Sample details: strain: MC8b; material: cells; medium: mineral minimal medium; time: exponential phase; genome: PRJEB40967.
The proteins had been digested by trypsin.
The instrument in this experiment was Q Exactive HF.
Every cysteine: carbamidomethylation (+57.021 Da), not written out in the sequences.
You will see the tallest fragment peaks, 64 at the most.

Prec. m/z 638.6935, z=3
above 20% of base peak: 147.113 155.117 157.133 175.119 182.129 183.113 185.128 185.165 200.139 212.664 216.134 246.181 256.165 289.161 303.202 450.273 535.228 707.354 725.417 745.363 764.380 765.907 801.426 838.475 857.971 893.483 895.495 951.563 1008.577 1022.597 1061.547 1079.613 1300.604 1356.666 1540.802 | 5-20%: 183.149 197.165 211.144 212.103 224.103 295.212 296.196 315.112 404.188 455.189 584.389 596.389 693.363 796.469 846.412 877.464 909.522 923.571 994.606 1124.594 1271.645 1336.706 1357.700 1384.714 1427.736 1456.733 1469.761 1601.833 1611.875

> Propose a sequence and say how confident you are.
{"KAIAALREPSLGPCFGVK": "very high, 99%"}

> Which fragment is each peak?
147.113 [y1], 801.426 [y15^2], 303.202 [y3], 893.483 [y17^2], 1061.547 [y10], 764.380 [y7], 857.971 [y16^2], 450.273 [y4], 183.113 [b2-NH3], 707.354 [y6], 200.139 [b2], 765.907 [y14^2], 182.129 [b2-H2O], 256.165 [internal AIA], 246.181 [y2], 877.464 [y8], 315.112 [internal GPC], 295.212 [b3-H2O], 1611.875 [b15], 296.196 [b3-NH3], 1601.833 [y15]

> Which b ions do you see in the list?
b2 and b15.

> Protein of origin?
Formate--tetrahydrofolate ligase (fhs, A0A1I7NRS2, Hyphomicrobium facile), residues 90 to 107.

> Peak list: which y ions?
y1, y2, y3, y4, y6, y7, y8, y10, y14, y15, y16 and y17.